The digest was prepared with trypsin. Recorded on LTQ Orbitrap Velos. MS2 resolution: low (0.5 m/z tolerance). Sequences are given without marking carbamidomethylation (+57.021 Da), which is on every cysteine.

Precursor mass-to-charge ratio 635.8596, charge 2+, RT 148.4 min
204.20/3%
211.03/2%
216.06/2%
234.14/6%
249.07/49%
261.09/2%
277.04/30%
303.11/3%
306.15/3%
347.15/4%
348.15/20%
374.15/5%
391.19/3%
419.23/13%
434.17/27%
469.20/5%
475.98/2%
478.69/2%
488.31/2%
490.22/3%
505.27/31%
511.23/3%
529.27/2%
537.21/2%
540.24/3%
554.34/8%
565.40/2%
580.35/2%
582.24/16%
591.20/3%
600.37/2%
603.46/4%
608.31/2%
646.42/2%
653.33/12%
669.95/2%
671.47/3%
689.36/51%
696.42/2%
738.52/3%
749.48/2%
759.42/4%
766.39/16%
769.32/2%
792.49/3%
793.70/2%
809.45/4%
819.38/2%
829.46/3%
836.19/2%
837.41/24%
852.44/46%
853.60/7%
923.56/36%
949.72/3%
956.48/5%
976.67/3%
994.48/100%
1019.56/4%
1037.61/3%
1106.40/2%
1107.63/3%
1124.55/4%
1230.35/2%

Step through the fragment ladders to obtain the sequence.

Precursor m/z = 635.8596, charge = 2+, neutral mass = 1269.705 Da.

Start at 19.018 (water plus a proton) and follow the y series from the C-terminus:
y2 234.14: +215.12 = a gap that fits K/Q + S, or N + T (order open)
y3 347.15: +113.01 = L/I
y4 434.17: +87.02 = S
y5 505.27: +71.10 = A
y7 689.36: +184.09 = a gap that fits A + L/I, or P + S (order open)
y8 852.44: +163.08 = Y
y9 923.56: +71.12 = A
y10 994.48: +70.92 = A
y11 1107.63: +113.15 = L/I
Whole peptide (MH+) minus the last y ion: 163.08 = Y

b series | from N-terminus | start H+ (1.007):
b2 277.04: +276.03 = a gap that fits E + F, or E + M(+15.99), or L/I + Y (order open)
b3 348.15: +71.11 = A
b4 419.23: +71.08 = A
b5 582.24: +163.01 = Y
b6 653.33: +71.09 = A
b7 766.39: +113.06 = L/I
b8 837.41: +71.02 = A
b10 1037.61: +200.20 = a gap that fits A + E, or L/I + S, or T + V (order open)
b11 1124.55: +86.94 = S
Delta mass, final b ion to full peptide (MH+ minus water): 128.15 = K/Q

With a calculated mass of 1269.697 Da, YLAAYALASLSK is the matched peptide. These steps cannot tell L from I or K from Q.

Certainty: 99%
Ion assignments: 216.06 -> y2-H2O, 234.14 -> y2, 249.07 -> a2, 277.04 -> b2, 347.15 -> y3, 348.15 -> b3, 391.19 -> a4, 419.23 -> b4, 434.17 -> y4, 488.31 -> y5-NH3, 505.27 -> y5, 582.24 -> b5, 600.37 -> y6-H2O, 653.33 -> b6, 671.47 -> y7-H2O, 689.36 -> y7, 766.39 -> b7, 809.45 -> a8, 819.38 -> b8-H2O, 837.41 -> b8, 852.44 -> y8, 853.60 -> y8 13C, 923.56 -> y9, 994.48 -> y10, 1019.56 -> b10-H2O, 1037.61 -> b10, 1107.63 -> y11, 1124.55 -> b11